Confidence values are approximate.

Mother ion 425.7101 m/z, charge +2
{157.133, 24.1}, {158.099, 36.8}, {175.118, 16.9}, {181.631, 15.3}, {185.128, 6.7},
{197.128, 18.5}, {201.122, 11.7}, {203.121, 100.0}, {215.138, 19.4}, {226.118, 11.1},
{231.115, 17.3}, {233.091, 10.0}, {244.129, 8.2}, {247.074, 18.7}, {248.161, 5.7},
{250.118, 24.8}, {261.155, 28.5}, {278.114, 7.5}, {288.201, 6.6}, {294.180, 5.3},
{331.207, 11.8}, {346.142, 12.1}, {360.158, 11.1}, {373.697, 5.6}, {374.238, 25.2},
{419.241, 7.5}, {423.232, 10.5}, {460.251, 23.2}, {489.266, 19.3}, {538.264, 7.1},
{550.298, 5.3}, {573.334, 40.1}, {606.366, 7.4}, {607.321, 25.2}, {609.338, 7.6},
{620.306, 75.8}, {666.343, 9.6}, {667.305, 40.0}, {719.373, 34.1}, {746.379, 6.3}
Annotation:
| m/z | ion |
|---|---|
| 261.16 | y2 |
| 374.24 | y3 |
| 489.27 | y4 |
| 620.31 | y5 |
| 719.37 | y6 |
| 231.12 | b2 |
| 244.13 | y2-NH3 |
| 203.12 | a2 |
| 346.14 | internal VMD |
| 360.16 | internal MDL |
Potential peptides:
1) MVMDLNK: 99%
Modifications: none
Calculated monoisotopic mass: 849.4088 Da
Precursor mass error: -3.8 ppm
Source protein: V-type proton ATPase subunit a, Golgi isoform (STV1, P37296)
Organism: Saccharomyces cerevisiae
Measured neutral mass: 849.406 Da
Cleavage: one end was not made by the enzyme
Stretches of unproven order: N6-K7

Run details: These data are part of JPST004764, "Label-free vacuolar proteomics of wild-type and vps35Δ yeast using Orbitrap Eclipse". Sample organism: Saccharomyces cerevisiae. Sample details: strain: BY4741; material: isolated vacuoles; genotype: vps35 deletion; time: stationary phase. Proteolytic enzyme: trypsin. Instrument: Orbitrap Eclipse, HCD.